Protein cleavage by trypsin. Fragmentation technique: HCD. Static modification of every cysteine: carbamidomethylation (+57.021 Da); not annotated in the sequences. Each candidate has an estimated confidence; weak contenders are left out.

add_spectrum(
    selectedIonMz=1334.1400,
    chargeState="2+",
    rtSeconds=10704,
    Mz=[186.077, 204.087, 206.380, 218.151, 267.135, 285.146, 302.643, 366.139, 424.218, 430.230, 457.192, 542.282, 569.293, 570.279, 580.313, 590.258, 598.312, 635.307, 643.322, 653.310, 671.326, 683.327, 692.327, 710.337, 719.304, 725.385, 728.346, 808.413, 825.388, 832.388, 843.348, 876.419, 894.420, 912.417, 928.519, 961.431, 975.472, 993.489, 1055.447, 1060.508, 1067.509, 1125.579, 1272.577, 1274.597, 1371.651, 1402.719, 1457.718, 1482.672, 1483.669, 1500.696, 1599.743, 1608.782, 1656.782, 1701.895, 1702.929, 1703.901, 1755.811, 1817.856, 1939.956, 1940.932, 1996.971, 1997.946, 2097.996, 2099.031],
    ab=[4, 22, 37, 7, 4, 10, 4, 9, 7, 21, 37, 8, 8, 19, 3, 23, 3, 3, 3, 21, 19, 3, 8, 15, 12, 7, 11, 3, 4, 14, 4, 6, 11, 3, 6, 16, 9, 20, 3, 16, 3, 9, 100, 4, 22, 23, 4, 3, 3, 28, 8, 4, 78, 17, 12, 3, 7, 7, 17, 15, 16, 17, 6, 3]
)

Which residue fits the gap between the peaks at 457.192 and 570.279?
The distance between the peaks is 113.087, which fits the residue mass of leucine or isoleucine (L/I), 113.084.

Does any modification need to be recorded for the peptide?
Yes, the peptide has acetylation on the N-terminus.

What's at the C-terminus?
Lysine, i.e. K.

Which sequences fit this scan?
  [+42.0106]-LEGDLTGPSVGVEVPDVELECPDAK | very high, 99%

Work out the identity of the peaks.
218.151 (y2), 267.135 (b2-H2O), 285.146 (b2), 430.230 (y4), 457.192 (b4), 542.282 (a5), 569.293 (int(PSVGVE)), 570.279 (b5), 590.258 (y5), 653.310 (b6-H2O), 671.326 (b6), 683.327 (int(PDVELE)), 710.337 (b7-H2O), 719.304 (y6), 728.346 (b7), 825.388 (b8), 832.388 (y7), 894.420 (b9-H2O), 961.431 (y8), 993.489 (b10-H2O), 1060.508 (y9), 1272.577 (y11), 1371.651 (y12), 1482.672 (y13-H2O), 1483.669 (y13-NH3), 1500.696 (y13), 1599.743 (y14), 1656.782 (y15), 1939.956 (y18), 1996.971 (y19), 2097.996 (y20)

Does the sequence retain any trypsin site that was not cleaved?
Zero.